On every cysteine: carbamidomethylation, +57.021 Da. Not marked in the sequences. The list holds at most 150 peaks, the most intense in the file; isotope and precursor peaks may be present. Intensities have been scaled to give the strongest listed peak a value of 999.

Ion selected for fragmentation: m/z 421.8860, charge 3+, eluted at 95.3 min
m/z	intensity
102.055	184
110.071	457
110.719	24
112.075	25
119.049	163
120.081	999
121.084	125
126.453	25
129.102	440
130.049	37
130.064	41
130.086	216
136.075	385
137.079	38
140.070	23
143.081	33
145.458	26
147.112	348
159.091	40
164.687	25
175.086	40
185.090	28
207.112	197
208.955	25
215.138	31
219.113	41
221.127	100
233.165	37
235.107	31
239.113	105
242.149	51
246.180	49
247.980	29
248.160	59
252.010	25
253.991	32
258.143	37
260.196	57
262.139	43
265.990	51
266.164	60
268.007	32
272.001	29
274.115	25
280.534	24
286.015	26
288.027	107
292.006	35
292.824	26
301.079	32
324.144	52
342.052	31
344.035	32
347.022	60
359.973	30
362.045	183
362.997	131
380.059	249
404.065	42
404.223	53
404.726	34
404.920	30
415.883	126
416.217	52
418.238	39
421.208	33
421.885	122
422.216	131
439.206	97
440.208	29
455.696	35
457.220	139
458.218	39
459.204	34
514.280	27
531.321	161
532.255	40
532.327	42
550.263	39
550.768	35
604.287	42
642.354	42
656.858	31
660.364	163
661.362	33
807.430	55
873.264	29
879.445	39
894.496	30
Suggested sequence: HTFAFELRDK (confidence 99%)
Mods: none | Formula: C58H86N16O16 | Precursor error: -3.6 ppm | Bonds covered: 7 of 9 | Protein: Mast cell carboxypeptidase A (CPA3, P15088) | Taxon: Homo sapiens | Measured neutral mass: 1262.636 Da
Marked peaks: 147.112 y1 | 262.139 y2 | 418.238 y3 | 531.321 y4 | 266.164 y4++ | 660.364 y5 | 807.430 y6 | 404.223 y6++ | 239.113 b2 | 457.220 b4 | 604.287 b5 | 129.102 y1-H2O | 130.086 y1-NH3 | 642.354 y5-H2O | 439.206 b4-H2O | 550.263 b9-H2O++ | 415.883 p-H2O+++ | 421.885 p+++ | 219.113 int FA | 102.055 imm E | 110.071 imm H | 120.081 imm F | 121.084 imm F isotope | 404.726 y6++ isotope | 416.217 p-H2O+++ isotope | 422.216 p+++ isotope | 440.208 b4-H2O isotope | 532.327 y4 isotope | 550.768 b9-H2O++ isotope | 661.362 y5 isotope

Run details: Sample origin: Homo sapiens. Experimental condition: material: colorectal tissue, microdissected cells (FFPE); clinical group: normal mucosa. The protein sample was treated with trypsin for digestion. Note that fragmentation was by HCD.